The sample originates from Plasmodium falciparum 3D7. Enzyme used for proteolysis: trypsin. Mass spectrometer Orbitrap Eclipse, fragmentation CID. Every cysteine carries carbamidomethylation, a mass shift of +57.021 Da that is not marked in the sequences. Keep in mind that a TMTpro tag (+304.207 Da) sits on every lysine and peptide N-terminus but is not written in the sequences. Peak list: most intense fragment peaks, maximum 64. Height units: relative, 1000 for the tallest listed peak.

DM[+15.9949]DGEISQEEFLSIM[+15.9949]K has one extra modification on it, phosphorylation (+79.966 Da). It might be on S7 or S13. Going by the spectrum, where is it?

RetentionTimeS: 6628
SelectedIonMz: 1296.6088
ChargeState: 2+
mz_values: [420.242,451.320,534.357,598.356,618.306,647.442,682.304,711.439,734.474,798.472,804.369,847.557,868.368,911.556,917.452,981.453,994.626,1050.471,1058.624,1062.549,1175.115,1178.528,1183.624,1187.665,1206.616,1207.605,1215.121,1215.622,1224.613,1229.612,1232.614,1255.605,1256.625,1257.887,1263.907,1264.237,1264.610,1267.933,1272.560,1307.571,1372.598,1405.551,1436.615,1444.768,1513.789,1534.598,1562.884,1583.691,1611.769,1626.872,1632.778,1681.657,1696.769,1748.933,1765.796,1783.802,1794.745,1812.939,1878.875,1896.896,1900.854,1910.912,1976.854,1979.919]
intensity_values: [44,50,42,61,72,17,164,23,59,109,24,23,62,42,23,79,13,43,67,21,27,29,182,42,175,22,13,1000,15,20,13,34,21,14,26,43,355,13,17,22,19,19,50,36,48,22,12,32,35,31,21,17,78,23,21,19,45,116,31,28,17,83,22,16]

Checked against y4 at 798.472, y6 at 1058.624 and b12 at 1794.745: S7 fits, no fit for S13. The modification is on S7: DM[+15.9949]DGEIS[+79.9663]QEEFLSIM[+15.9949]K.

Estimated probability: 99%
Peaks accounted for:
1264.610 prec-CH4SO++
682.304 b3
1812.939 y13-H3PO4
798.472 y4
1910.912 y13
981.453 b6
1696.769 b12-H3PO4
618.306 b3-CH4SO
1058.624 y6
868.368 b5
598.356 y2
734.474 y4-CH4SO
1436.615 b10-H3PO4
451.320 y1
1513.789 y10-H3PO4
1794.745 b12
420.242 b1
1050.471 b7-H3PO4
534.357 y2-CH4SO
911.556 y5
1187.665 y7
1444.768 y9
1611.769 y10
1583.691 b11-H3PO4
1626.872 y11-H3PO4
1178.528 b8-H3PO4
1896.896 b14-H3PO4
804.369 b5-CH4SO
917.452 b6-CH4SO
711.439 y3
847.557 y5-CH4SO
1534.598 b10
1307.571 b9-H3PO4
1976.854 b14-H2O
1405.551 b9
1783.802 b13-H3PO4
647.442 y3-CH4SO
1681.657 b11
994.626 y6-CH4SO